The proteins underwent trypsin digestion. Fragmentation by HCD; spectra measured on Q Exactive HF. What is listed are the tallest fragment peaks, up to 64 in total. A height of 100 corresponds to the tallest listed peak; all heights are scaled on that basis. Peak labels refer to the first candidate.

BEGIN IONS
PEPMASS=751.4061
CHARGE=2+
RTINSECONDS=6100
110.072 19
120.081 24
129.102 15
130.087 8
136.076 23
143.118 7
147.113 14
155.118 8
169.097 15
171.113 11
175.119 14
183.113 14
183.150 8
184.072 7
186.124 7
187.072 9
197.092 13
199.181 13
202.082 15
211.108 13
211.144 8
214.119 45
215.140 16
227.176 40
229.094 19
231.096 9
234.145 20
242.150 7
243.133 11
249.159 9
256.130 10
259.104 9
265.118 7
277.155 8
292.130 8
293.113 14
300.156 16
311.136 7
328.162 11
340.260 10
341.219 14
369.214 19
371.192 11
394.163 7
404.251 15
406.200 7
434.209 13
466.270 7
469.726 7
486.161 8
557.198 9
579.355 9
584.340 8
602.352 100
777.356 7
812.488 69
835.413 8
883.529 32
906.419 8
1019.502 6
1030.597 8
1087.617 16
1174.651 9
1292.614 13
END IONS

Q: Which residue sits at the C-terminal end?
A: K, lysine.

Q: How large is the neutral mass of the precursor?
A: A neutral mass of 1500.798 Da follows from (m/z − 1.00728) × 2.

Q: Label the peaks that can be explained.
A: y1 +K = 147.11; y2 +S = 234.15; y4 +GI = 404.25; y6 +PT = 602.35; y8 +PL = 812.49; y9 +A = 883.53; y10 +F = 1030.60; y11 +G = 1087.62; y12 +S = 1174.65; b2 +VN = 214.12; b3 +N = 328.16; y1-H2O = 129.10; y1-NH3 = 130.09; y6-H2O = 584.34; b2-NH3 = 197.09; b3-NH3 = 311.14; a2 = 186.12; int(GI-CO) = 143.12; int(AP) = 169.10; int(GI) = 171.11; int(PL-CO) = 183.15; int(NS-H2O) = 184.07; int(NS) = 202.08; int(PL) = 211.14; int(NN) = 229.09; int(PTG) = 256.13; int(NSG) = 259.10; int(SGF) = 292.13; int(LPTG) = 369.21; int(PLPTG) = 466.27; Imm-F = 120.08

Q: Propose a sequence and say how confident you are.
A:
  VNNSGFAPLPTGISK, probability 99%